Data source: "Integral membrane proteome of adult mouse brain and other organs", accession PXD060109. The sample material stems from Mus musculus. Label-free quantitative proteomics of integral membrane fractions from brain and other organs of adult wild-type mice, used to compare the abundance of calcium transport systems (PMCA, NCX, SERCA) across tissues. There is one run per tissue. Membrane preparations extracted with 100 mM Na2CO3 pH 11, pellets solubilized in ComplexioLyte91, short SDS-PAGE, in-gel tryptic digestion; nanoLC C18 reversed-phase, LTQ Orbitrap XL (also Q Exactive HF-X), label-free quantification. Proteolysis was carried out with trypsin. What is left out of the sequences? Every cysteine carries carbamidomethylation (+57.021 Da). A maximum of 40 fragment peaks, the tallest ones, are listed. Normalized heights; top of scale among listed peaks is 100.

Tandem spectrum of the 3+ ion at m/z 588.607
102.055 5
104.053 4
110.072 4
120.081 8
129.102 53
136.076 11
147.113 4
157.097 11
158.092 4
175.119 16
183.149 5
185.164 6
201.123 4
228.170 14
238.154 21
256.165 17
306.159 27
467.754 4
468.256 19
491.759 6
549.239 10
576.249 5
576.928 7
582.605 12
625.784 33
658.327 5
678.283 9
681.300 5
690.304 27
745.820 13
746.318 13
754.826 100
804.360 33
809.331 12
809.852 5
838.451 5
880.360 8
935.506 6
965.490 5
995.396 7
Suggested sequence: (fo)-KVEEVRDAMENEMR, very likely
Modifications: formylation on the N-terminus; Chemical formula: C70H118N22O27S2; Monoisotopic mass: 1762.7978 Da; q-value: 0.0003; Protein's organism: Mus musculus; Residues the ladder does not order: N11-E12
Identified fragments:
175.119: y1
306.159: y2
549.239: y4
678.283: y5
809.331: y6
880.360: y7
995.396: y8
576.249: y9++
625.784: y10++
690.304: y11++
754.826: y12++
804.360: y13++
157.097: b1
256.165: b2
158.092: y1-NH3
681.300: y11-H2O++
745.820: y12-H2O++
746.318: y12-NH3++
238.154: b2-H2O
129.102: a1
228.170: a2
582.605: precursor-H2O+++
102.055: immonium E
104.053: immonium M